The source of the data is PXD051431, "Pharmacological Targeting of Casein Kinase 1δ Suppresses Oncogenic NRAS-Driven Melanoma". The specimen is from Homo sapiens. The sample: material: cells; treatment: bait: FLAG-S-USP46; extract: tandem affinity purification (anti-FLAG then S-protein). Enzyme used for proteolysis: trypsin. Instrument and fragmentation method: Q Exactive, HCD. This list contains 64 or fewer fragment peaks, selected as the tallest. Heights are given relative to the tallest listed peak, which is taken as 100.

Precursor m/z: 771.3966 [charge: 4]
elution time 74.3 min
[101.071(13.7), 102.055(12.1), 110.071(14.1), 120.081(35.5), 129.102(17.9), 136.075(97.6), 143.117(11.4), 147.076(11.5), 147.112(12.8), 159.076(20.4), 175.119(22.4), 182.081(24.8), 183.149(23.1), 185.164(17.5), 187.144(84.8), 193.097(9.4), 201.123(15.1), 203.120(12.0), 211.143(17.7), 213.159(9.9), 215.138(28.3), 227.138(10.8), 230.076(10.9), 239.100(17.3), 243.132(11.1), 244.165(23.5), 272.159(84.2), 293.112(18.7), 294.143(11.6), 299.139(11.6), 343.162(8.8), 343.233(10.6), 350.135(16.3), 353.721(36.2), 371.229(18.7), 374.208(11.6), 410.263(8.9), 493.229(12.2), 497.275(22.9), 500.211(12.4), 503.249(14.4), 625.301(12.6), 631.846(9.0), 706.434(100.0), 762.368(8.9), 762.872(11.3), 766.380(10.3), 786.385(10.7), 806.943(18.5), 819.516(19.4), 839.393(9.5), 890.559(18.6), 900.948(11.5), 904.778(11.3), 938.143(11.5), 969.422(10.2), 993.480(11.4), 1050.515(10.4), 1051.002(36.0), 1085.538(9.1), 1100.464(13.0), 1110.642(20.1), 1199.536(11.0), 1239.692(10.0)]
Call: TGIVMDSGDGVTHTVPIYEGYALPHAILR
Est. probability: 90%
Modified residues: none; Molecular formula: C138H216N36O42S; Matched intensity: 55%; Bonds covered: 10 of 28; Neutral mass: 3081.557 Da; Cleavage: one end was not made by the enzyme; Order not shown by the fragments: T1-G2, M5-V15, P16-Y18, G20-Y21, P24-L28
Fragment matches:
  175.119 y1
  706.434 y6
  353.721 y6^2
  819.516 y7
  410.263 y7^2
  890.559 y8
  1110.642 y10
  1239.692 y11
  806.943 y14^2
  904.778 y25^3
  159.076 b2
  272.159 b3
  371.229 b4
  244.165 a3
  343.233 a4
  183.149 internal PI-CO
  185.164 internal IV-CO
  201.123 internal VT
  211.143 internal PI
  213.159 internal IV
  230.076 internal GDG
  293.112 internal YE
  350.135 internal YEG
  374.208 internal PIY
  503.249 internal PIYE
  102.055 imm(E)
  110.071 imm(H)
  136.075 imm(Y)